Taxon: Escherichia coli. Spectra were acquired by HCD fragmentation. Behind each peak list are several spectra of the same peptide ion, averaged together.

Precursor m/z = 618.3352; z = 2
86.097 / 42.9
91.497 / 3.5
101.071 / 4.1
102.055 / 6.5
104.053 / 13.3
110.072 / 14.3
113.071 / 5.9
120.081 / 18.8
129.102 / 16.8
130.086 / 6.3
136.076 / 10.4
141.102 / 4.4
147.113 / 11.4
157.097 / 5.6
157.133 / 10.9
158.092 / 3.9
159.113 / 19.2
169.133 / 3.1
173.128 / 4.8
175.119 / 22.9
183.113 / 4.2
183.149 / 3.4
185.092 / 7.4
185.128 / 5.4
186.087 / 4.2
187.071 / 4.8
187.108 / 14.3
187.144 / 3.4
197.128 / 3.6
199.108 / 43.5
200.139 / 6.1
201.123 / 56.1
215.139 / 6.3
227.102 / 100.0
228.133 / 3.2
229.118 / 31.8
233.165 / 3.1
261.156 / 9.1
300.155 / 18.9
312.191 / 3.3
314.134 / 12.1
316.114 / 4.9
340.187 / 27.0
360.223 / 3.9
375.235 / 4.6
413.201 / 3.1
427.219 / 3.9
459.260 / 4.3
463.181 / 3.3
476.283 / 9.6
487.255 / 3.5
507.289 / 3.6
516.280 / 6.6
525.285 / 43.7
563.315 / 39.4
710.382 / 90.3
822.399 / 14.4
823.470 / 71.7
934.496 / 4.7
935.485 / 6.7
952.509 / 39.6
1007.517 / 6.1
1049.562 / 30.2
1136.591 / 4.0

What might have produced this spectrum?
1. VSPEIFSTSLR (secure, 99%)

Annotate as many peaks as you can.
175.119 [y1] | 375.235 [y3] | 476.283 [y4] | 563.315 [y5] | 710.382 [y6] | 823.470 [y7] | 952.509 [y8] | 1049.562 [y9] | 525.285 [y9 2+] | 1136.591 [y10] | 187.108 [b2] | 413.201 [b4] | 158.092 [y1-NH3] | 459.260 [y4-NH3] | 934.496 [y8-H2O] | 935.485 [y8-NH3] | 516.280 [y9-H2O 2+] | 159.113 [a2] | 157.097 [internal SP-CO] | 173.128 [internal SL-CO] | 183.113 [internal SL-H2O] | 185.092 [internal SP] | 199.108 [internal PE-CO] | 201.123 [internal SL] | 227.102 [internal PE] | 233.165 [internal IF-CO] | 261.156 [internal IF] | 314.134 [internal SPE] | 340.187 [internal PEI] | 427.219 [internal SPEI] | 487.255 [internal PEIF] | 86.097 [immonium L/I] | 102.055 [immonium E] | 120.081 [immonium F]

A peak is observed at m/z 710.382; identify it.
That peak, m/z 710.382, is y6: the last 6 residues (FSTSLR), charge 1+.